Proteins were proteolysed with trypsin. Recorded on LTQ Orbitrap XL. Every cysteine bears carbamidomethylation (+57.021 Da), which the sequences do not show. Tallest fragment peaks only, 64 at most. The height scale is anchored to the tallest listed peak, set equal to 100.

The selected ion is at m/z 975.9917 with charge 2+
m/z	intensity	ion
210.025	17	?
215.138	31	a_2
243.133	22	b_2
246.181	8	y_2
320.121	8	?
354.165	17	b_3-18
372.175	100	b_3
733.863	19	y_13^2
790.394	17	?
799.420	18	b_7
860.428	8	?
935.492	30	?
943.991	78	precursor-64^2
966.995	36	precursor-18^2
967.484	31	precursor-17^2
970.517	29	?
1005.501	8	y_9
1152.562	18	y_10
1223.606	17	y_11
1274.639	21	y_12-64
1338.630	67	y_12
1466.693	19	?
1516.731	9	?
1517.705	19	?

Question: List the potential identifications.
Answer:
1. EIELKDAFENM(+15.99)GAQLVK (99%)